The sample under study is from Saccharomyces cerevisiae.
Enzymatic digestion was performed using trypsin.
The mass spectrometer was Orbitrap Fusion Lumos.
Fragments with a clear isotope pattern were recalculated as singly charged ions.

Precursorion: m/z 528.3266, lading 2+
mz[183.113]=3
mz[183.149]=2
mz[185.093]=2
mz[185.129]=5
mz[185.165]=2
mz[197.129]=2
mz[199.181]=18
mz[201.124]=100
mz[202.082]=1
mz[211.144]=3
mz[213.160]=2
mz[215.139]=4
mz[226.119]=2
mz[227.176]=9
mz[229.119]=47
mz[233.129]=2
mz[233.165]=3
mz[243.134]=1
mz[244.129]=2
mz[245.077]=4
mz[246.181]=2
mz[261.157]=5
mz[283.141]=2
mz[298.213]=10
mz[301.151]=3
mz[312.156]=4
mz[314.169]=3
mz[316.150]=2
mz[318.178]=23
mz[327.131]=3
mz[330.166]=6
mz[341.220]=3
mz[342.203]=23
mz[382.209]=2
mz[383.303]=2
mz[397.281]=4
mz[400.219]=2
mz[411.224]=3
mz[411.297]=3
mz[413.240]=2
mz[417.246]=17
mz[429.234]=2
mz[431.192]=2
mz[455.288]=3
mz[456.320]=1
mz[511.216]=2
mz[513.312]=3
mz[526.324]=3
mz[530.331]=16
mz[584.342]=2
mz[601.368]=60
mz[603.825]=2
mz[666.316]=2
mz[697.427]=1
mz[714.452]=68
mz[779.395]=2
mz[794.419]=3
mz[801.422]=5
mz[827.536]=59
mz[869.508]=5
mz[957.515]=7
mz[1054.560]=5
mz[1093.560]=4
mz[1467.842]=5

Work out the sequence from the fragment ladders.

The precursor is at m/z 528.3266, its charge is 2+, and its neutral mass is 1054.639 Da.

The y ions, taken from the C-terminus, build up from water plus a proton (19.018):
y2 261.157: +242.139 = a mass that would fit E + L/I, or K + N
y3 318.178: +57.021 = G
y4 417.246: +99.068 = V
y5 530.331: +113.085 = L/I
y6 601.368: +71.037 = A
y7 714.452: +113.084 = L/I
y8 827.536: +113.084 = L/I
Going from the last y ion to the whole peptide (MH+): 228.11 = a mass that would fit D + L/I, or E + V, or M + P

b series, reading in from the N-terminus, initial value a proton (1.007):
b2 229.119: +228.112 = a mass that would fit D + L/I, or E + V, or M + P
b3 342.203: +113.084 = L/I
b4 455.288: +113.085 = L/I
b5 526.324: +71.036 = A

These singly charged ions give only part of the sequence: <gap 228.112>LLALVG<gap 242.139>. I and L are not distinguished.

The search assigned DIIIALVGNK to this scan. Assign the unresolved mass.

228.112 Da is DI, whose residues add up to 228.111.
242.139 Da is NK, whose residues add up to 242.138.
Peptide mass: 1054.639 Da (calculated).

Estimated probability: 99%
Assigned peaks: {"y2": 261.157, "y3": 318.178, "y4": 417.246, "y5": 530.331, "y6": 601.368, "y7": 714.452, "y8": 827.536, "b2": 229.119, "b3": 342.203, "b4": 455.288, "b5": 526.324, "y2-NH3": 244.129, "y3-NH3": 301.151, "y4-NH3": 400.219, "y6-NH3": 584.342, "y7-NH3": 697.427, "a2": 201.124, "internal IA": 185.129, "internal LV-CO": 185.165, "internal II-CO": 199.181, "internal LV": 213.160, "internal II": 227.176, "internal IIA": 298.213, "internal ALVG": 341.220, "internal IALV": 397.281, "internal IIIA": 411.297}